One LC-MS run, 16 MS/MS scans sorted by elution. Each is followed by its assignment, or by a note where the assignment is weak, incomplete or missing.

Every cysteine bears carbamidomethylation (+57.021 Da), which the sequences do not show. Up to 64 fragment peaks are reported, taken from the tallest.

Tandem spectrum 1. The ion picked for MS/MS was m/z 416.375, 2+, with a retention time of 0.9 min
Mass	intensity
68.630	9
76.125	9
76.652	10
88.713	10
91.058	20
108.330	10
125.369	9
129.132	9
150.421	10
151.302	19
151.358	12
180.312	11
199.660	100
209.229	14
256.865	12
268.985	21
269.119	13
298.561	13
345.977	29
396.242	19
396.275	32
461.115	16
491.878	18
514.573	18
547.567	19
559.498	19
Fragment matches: nothing assigned
Putative peptide: unassigned

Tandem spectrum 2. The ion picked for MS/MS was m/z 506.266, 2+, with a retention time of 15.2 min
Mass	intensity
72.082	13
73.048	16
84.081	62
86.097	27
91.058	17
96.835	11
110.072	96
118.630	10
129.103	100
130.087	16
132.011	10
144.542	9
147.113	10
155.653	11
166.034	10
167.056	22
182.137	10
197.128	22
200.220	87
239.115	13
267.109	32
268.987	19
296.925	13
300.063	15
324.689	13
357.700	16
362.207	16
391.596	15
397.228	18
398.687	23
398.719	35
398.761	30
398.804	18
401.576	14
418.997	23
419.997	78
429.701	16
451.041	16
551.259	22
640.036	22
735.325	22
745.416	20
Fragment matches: 147.113 [y1 +K], 362.207 [y3 +NT], 745.416 [y7], 267.109 [b2 +HE], 551.259 [b5 +GVQ], 129.103 [y1-H2O], 130.087 [y1-NH3], 239.115 [a2], 72.082 [imm V], 84.081 [imm K-NH3], 110.072 [imm H]
Putative peptide: HEGVQVNTK [low]

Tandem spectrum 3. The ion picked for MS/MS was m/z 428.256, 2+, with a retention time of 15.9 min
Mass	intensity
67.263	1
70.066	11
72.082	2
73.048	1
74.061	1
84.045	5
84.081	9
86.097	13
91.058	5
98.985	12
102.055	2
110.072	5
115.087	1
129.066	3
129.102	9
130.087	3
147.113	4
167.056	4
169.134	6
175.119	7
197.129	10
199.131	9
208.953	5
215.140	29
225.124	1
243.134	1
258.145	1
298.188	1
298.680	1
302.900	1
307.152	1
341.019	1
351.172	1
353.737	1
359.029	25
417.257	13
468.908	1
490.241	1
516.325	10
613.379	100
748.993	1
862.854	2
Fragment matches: 175.119 [y1 +R], 417.257 [y3 +NK], 516.325 [y4 +V], 613.379 [y5 +P], 243.134 [b2 +EI], 298.680 [y5-NH3^2], 225.124 [b2-H2O], 102.055 [a1], 215.140 [a2], 169.134 [int PV-CO], 197.129 [int PV], 70.066 [imm P], 72.082 [imm V], 84.045 [imm E-H2O], 84.081 [imm K-NH3], 86.097 [imm L/I]
Putative peptide: EIPVNKR [low]

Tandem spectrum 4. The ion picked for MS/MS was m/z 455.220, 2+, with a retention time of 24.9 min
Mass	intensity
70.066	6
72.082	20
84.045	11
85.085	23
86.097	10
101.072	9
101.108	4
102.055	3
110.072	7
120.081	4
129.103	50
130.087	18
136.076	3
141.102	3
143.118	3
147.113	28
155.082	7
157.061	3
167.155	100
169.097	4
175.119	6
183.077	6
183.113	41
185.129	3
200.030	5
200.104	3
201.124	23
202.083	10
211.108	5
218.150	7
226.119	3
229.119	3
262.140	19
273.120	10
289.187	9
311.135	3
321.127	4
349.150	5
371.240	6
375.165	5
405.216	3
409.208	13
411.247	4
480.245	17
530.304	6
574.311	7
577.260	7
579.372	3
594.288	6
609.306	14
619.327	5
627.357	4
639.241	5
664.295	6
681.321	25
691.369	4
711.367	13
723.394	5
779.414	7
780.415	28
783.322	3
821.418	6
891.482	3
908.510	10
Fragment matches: 147.113 [y1 +K], 262.140 [y2 +D], 409.208 [y3 +F], 480.245 [y4 +A], 594.288 [y5 +N], 681.321 [y6 +S], 229.119 [b2 +EV], 129.103 [y1-H2O], 130.087 [y1-NH3], 577.260 [y5-NH3], 664.295 [y6-NH3], 211.108 [b2-H2O], 102.055 [a1], 201.124 [a2], 273.120 [int SNA], 72.082 [imm V], 84.045 [imm E-H2O], 101.108 [imm K], 120.081 [imm F]
Putative peptide: EVSNAFDK [very high]
Intensity explained: 39%
Backbone bonds with an ion: 6 of 7

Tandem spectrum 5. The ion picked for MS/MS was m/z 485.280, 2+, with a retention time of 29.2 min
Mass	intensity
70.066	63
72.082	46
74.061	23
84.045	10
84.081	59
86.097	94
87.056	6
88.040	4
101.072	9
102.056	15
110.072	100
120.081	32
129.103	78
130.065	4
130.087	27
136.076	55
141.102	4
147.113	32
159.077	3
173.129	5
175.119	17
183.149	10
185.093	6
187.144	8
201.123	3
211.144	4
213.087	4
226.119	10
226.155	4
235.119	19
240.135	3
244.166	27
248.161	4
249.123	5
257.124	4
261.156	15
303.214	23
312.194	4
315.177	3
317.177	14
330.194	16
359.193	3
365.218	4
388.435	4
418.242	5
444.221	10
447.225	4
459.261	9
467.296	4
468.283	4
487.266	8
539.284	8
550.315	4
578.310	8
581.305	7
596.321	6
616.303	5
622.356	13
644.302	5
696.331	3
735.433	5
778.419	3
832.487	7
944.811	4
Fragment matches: 147.113 [y1 +K], 261.156 [y2 +N], 622.356 [y5 +TFI], 735.433 [y6 +I], 832.487 [y7 +P], 235.119 [b2 +HP], 596.321 [b5 +ITF], 129.103 [y1-H2O], 130.087 [y1-NH3], 330.194 [b3-H2O], 578.310 [b5-H2O], 183.149 [int PI-CO], 211.144 [int PI], 249.123 [int TF], 312.194 [int PIT], 459.261 [int PITF], 70.066 [imm P], 74.061 [imm T], 84.081 [imm K-NH3], 86.097 [imm L/I], 87.056 [imm N], 110.072 [imm H], 120.081 [imm F]
Putative peptide: HPITFINK [high]
Intensity explained: 63%
Backbone bonds with an ion: 6 of 7
Probably mixed in: SRAEAESWYQTK/3 at m/z 485.90, with 248.161 [y2], 315.177 [b3], 444.221 [b4], 539.284 [y4], 644.302 [b6]

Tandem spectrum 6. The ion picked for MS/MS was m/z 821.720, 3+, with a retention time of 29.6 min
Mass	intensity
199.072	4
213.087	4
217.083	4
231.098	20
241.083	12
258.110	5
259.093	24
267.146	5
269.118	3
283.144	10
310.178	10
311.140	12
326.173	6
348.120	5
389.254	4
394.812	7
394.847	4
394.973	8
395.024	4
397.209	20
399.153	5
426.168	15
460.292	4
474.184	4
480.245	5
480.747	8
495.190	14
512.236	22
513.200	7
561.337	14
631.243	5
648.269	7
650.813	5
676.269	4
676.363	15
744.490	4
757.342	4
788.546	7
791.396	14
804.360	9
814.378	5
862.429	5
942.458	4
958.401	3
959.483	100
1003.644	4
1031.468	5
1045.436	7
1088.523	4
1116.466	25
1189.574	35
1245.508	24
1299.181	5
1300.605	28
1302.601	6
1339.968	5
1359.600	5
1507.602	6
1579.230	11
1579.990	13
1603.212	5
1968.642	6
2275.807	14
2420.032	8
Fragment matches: nothing assigned
Putative peptide: none found

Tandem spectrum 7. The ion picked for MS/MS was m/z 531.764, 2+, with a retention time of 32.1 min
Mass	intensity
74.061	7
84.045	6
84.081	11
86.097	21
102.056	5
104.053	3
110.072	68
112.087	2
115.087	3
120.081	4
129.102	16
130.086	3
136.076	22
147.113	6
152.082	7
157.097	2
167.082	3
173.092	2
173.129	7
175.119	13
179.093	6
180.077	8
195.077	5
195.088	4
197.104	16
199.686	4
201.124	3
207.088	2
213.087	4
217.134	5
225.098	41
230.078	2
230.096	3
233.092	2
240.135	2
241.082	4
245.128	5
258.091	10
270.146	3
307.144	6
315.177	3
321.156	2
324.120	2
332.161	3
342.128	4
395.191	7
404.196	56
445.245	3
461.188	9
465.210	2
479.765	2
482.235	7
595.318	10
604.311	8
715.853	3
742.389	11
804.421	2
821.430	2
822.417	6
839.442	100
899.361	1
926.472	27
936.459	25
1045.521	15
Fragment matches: 147.113 [y1 +K], 307.144 [y2 +C], 404.196 [y3 +P], 604.311 [y5 +SI], 804.421 [y7 +TV], 129.102 [y1-H2O], 130.086 [y1-NH3], 241.082 [b2-H2O], 342.128 [b3-H2O], 102.056 [a1], 74.061 [imm T], 84.045 [imm E-H2O], 84.081 [imm K-NH3], 86.097 [imm L/I]
Putative peptide: EETVSIPCK [moderate]

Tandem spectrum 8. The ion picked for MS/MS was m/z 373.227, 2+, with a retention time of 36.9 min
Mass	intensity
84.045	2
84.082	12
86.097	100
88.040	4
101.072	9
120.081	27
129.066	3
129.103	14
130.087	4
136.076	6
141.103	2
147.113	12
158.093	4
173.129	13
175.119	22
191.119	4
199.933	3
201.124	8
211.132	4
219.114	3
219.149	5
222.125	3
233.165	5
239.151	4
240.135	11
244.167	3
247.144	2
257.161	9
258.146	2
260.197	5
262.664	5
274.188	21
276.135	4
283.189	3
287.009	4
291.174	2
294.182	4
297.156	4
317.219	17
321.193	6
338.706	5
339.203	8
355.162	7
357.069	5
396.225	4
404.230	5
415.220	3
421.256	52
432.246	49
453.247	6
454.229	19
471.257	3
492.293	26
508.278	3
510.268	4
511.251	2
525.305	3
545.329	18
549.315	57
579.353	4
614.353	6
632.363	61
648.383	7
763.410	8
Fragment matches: 147.113 [y1 +K], 260.197 [y2 +I], 317.219 [y3 +G], 432.246 [y4 +D], 545.329 [y5 +L], 201.124 [b2 +SI], 129.103 [y1-H2O], 130.087 [y1-NH3], 415.220 [y4-NH3], 173.129 [a2], 84.082 [imm K-NH3], 86.097 [imm L/I], 88.040 [imm D]
Putative peptide: SILDGIK [moderate]; alternatively ISLDGIK [very low]
The peaks leave doubt about the order of one residue pair.
Probably mixed in: QKVDVGAFVR/3 at m/z 373.55, with 175.119 [y1], 257.161 [b2], 274.188 [y2], 421.256 [y3], 471.257 [b4], 492.293 [y4], 549.315 [y5], 648.383 [y6], 763.410 [y7]

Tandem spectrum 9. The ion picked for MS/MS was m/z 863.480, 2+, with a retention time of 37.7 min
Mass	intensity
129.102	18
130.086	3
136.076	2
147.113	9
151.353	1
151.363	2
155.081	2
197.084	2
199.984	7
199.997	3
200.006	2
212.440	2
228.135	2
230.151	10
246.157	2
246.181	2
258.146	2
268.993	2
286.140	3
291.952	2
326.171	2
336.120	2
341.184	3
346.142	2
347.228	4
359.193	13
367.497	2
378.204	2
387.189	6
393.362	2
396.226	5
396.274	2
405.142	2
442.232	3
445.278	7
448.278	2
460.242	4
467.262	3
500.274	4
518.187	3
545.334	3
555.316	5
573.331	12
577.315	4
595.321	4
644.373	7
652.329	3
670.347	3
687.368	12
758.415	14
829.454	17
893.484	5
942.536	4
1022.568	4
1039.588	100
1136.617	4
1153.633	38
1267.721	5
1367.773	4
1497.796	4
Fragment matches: nothing assigned
Putative peptide: no reliable match

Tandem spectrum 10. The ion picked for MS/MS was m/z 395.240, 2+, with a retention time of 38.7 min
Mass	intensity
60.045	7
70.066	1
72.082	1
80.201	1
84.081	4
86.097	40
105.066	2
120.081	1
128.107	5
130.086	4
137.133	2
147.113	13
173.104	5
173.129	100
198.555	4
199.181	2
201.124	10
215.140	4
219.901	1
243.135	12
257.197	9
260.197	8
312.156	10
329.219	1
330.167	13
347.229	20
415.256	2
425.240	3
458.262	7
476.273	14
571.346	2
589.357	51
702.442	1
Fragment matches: 147.113 [y1 +K], 260.197 [y2 +L], 347.229 [y3 +S], 476.273 [y4 +E], 589.357 [y5 +I], 702.442 [y6 +I], 201.124 [b2 +SI], 130.086 [y1-NH3], 329.219 [y3-H2O], 458.262 [y4-H2O], 571.346 [y5-H2O], 425.240 [b4-H2O], 60.045 [a1], 173.129 [a2], 215.140 [int IE-CO], 243.135 [int IE], 312.156 [int IES-H2O], 330.167 [int IES], 84.081 [imm K-NH3], 86.097 [imm L/I]
Putative peptide: SIIESLK [very high]
Intensity explained: 90%
Backbone bonds with an ion: 6 of 6

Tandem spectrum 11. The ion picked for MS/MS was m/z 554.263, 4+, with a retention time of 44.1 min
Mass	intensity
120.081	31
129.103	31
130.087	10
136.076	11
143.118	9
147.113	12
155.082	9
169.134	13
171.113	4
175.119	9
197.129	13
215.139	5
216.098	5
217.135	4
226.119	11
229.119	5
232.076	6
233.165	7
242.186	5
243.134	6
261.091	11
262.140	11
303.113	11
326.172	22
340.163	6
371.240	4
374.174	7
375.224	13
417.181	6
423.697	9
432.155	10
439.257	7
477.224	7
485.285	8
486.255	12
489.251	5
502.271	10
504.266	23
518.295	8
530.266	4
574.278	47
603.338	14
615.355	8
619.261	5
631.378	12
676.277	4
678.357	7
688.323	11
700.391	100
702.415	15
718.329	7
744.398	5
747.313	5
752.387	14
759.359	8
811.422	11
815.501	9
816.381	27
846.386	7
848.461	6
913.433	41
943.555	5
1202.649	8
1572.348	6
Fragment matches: nothing assigned
Putative peptide: none found
Seems to contain ions of: CAAEPFAPGANPMNGR/3 at m/z 553.92, with 175.119 [y1], 232.076 [b2], 303.113 [b3], 432.155 [b4], 477.224 [y4], 574.278 [y5], 676.277 [b6], 688.323 [y6], 747.313 [b7], 759.359 [y7], 816.381 [y8], 913.433 [y9]

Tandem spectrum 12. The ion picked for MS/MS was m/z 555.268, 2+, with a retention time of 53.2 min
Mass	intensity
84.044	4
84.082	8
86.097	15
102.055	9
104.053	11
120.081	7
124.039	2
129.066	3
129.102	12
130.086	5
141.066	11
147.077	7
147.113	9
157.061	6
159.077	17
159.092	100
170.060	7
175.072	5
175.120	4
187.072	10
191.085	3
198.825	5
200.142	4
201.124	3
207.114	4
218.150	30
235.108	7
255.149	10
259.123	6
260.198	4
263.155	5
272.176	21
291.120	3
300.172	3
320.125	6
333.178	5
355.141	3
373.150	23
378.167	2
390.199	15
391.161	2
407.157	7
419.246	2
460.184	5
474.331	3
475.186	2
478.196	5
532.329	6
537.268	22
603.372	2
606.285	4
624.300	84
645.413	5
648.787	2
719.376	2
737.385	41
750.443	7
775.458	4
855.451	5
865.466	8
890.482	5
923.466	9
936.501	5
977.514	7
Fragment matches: nothing assigned
Putative peptide: unidentified
Seems to contain ions of: SSADFETLLK/2 at m/z 555.79, with 147.113 [y1], 175.072 [b2], 260.198 [y2], 474.331 [y4], 603.372 [y5], 750.443 [y6], 865.466 [y7], 936.501 [y8]

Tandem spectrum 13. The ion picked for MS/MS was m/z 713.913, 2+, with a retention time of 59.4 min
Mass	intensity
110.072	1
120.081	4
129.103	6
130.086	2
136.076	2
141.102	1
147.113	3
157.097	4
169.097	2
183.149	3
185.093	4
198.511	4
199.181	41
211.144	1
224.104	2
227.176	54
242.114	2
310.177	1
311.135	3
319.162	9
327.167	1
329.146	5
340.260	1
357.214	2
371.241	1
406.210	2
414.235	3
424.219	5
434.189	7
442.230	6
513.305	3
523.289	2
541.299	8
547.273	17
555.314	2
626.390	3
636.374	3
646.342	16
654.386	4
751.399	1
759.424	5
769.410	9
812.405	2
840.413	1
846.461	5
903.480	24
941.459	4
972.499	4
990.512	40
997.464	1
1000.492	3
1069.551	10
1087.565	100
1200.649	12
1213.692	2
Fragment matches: 147.113 [y1 +K], 319.162 [y3 +GD], 434.189 [y4 +D], 547.273 [y5 +L], 646.342 [y6 +V], 759.424 [y7 +I], 846.461 [y8 +S], 903.480 [y9 +G], 990.512 [y10 +S], 1087.565 [y11 +P], 1200.649 [y12 +L], 227.176 [b2 +IL], 340.260 [b3 +L], 129.103 [y1-H2O], 130.086 [y1-NH3], 972.499 [y10-H2O], 1069.551 [y11-H2O], 199.181 [a2], 157.097 [int PS-CO], 183.149 [int LP-CO], 185.093 [int PS], 211.144 [int LP], 224.104 [int PSG-H2O], 242.114 [int PSG], 329.146 [int PSGS], 357.214 [int GSIV], 442.230 [int PSGSI], 541.299 [int PSGSIV]
Putative peptide: ILLPSGSIVLDGDK [very high]
Intensity explained: 84%
Backbone bonds with an ion: 11 of 13

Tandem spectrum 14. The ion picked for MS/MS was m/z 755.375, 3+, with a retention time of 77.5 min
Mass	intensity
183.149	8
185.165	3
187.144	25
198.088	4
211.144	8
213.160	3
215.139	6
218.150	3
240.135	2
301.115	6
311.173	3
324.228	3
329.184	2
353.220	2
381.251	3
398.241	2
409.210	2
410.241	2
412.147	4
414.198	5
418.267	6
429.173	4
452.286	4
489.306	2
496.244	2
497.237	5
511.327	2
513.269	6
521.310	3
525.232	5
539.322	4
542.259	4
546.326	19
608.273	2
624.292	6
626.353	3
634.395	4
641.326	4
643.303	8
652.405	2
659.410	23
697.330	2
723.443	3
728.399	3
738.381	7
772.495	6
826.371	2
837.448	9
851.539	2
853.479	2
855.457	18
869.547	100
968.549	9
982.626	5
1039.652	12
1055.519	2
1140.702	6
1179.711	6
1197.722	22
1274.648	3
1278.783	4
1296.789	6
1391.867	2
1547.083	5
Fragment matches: nothing assigned
Putative peptide: none found
Seems to contain ions of: TIQDGQIVIVGTGLPLIGASLAK/3 at m/z 755.45, with 215.139 [b2], 218.150 [y2], 418.267 [y4], 489.306 [y5], 546.326 [y6], 643.303 [b6], 659.410 [y7], 772.495 [y8], 855.457 [b8], 869.547 [y9], 982.626 [y10], 1039.652 [y11], 1140.702 [y12], 1197.722 [y13], 1296.789 [y14]

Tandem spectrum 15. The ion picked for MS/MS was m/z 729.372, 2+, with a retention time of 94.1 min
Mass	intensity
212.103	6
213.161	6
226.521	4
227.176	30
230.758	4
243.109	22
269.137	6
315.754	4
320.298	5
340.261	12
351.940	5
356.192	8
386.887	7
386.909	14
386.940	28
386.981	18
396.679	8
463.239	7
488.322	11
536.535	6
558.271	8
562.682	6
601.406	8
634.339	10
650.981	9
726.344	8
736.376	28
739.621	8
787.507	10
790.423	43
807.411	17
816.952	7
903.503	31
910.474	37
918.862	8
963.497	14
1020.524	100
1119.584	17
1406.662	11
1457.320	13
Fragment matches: nothing assigned
Putative peptide: no peptide assigned

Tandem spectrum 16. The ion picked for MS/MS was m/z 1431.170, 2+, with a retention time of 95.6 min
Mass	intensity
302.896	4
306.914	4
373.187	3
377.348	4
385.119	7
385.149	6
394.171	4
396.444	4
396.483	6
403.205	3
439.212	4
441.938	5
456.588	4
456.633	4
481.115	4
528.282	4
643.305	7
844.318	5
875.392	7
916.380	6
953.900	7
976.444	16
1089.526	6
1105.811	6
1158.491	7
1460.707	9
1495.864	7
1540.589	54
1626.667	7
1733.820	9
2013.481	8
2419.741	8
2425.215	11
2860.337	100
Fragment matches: nothing assigned
Putative peptide: no peptide assigned

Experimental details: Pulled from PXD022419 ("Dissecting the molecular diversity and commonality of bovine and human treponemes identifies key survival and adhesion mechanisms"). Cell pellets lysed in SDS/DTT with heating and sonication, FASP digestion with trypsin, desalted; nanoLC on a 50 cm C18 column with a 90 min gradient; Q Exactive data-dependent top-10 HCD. Sample conditions: organism: Treponema phagedenis; material: cell pellet. Digestion protease: trypsin. Spectrometer: Q Exactive.